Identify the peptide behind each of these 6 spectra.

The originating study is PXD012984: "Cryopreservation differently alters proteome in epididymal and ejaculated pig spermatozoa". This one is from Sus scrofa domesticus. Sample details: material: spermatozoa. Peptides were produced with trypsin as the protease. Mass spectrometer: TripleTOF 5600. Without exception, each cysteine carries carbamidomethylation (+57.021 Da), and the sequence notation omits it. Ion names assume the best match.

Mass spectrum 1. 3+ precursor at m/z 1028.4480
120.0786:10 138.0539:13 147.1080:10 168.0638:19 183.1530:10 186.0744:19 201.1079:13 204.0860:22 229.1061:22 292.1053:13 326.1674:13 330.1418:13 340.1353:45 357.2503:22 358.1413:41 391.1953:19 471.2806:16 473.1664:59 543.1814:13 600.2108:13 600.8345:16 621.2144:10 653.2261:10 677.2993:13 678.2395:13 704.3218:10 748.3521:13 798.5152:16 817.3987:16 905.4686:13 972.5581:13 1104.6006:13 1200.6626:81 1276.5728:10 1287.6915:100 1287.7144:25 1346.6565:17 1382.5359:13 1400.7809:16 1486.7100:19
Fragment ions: 357.2503 = y(3); 798.5152 = y(7); 972.5581 = y(9); 1200.6626 = y(11); 600.8345 = y(11)^2+; 1287.6915 = y(12); 1400.7809 = y(13); 340.1353 = b(3); 600.2108 = b(5); 358.1413 = int(PME); 473.1664 = int(PMED)
Ranked matches:
#1 [Gln->pyro-Glu]-QMPMEDSECSSDDTSISPMSSTLLNPIK (confidence 0.90)

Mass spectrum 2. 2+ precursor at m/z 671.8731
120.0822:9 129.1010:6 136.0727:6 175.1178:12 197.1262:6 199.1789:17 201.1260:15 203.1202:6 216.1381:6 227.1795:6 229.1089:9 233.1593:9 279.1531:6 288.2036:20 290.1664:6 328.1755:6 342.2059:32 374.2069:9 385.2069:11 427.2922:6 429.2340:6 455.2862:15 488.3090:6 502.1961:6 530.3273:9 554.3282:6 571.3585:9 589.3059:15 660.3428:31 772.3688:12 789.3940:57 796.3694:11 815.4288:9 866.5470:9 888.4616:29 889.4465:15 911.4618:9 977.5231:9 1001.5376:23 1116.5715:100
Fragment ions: 175.1178 = y(1); 288.2036 = y(2); 589.3059 = y(4); 660.3428 = y(5); 789.3940 = y(6); 888.4616 = y(7); 1001.5376 = y(8); 1116.5715 = y(9); 227.1795 = b(2); 342.2059 = b(3); 455.2862 = b(4); 772.3688 = y(6)-17; 199.1789 = a(2); 427.2922 = a(4); 502.1961 = int(EAWD)
Ranked matches:
#1 LLDLVEAWDLR (confidence 0.99)

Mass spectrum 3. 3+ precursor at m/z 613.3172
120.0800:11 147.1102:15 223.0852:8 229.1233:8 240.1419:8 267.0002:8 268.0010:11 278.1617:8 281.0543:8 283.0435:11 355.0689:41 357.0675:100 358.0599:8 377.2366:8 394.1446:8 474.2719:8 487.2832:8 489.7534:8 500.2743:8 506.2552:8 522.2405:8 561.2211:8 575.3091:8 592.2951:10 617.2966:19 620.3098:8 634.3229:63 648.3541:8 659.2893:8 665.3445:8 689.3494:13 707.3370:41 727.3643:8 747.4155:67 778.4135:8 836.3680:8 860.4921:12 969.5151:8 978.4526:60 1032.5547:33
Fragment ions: 147.1102 = y(1); 506.2552 = y(4); 634.3229 = y(5); 747.4155 = y(6); 860.4921 = y(7); 1032.5547 = y(9); 229.1233 = b(5)^2+; 620.3098 = b(6); 707.3370 = b(7); 978.4526 = b(10); 617.2966 = y(5)-17
Ranked matches:
#1 AAEKGYSVGDLLQEVMK (confidence 0.99)

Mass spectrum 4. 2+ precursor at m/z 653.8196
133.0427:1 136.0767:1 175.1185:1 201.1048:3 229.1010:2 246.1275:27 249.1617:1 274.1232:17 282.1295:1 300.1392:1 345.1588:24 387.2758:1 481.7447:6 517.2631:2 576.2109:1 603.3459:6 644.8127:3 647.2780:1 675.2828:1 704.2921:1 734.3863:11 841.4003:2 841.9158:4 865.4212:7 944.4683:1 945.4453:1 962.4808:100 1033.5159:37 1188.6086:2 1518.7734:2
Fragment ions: 175.1185 = y(1); 387.2758 = y(3); 603.3459 = y(5); 734.3863 = y(6); 865.4212 = y(7); 962.4808 = y(8); 481.7447 = y(8)^2+; 1033.5159 = y(9); 517.2631 = y(9)^2+; 274.1232 = b(2); 345.1588 = b(3); 704.2921 = b(6); 944.4683 = y(8)-18; 945.4453 = y(8)-17; 133.0427 = a(1); 246.1275 = a(2); 644.8127 = precursor-18^2+; 201.1048 = int(PM-28); 229.1010 = int(PM); 300.1392 = int(APM); 675.2828 = int(PMMSEV)
Ranked matches:
#1 CLAPMMSEVLR (confidence 0.99)

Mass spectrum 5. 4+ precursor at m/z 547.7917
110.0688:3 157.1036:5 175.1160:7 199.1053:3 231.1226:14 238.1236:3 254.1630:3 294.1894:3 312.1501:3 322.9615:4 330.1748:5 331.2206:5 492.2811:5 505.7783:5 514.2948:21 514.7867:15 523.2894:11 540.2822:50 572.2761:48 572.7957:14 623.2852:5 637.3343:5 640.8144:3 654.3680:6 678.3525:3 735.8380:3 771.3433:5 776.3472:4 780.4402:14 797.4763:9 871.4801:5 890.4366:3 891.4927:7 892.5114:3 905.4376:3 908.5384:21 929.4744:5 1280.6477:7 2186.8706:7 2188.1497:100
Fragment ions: 175.1160 = y(1); 331.2206 = y(2); 654.3680 = y(5); 572.2761 = y(10)^2+; 640.8144 = y(11)^2+; 254.1630 = b(2); 780.4402 = b(7); 908.5384 = b(8); 523.2894 = b(9)^2+; 929.4744 = b(17)^2+; 540.2822 = y(4)-17; 637.3343 = y(5)-17; 891.4927 = b(8)-17; 514.2948 = b(9)-18^2+; 514.7867 = b(9)-17^2+; 2188.1497 = precursor; 110.0688 = immonium H
Ranked matches:
#1 RPTLPTNKHPSASM[Oxidation]PPERR (confidence 0.90)

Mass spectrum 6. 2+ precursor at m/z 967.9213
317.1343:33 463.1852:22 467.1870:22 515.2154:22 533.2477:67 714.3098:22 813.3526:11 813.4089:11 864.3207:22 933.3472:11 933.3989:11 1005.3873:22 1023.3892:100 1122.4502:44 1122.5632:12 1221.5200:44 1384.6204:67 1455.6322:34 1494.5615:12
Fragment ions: 533.2477 = y(4); 1023.3892 = y(8); 1122.4502 = y(9); 1221.5200 = y(10); 1384.6204 = y(11); 1455.6322 = y(12); 714.3098 = b(6); 1005.3873 = y(8)-18; 463.1852 = b(4)-17
Ranked matches:
#1 TQSYAYVVDSCQPTCR (confidence 0.90)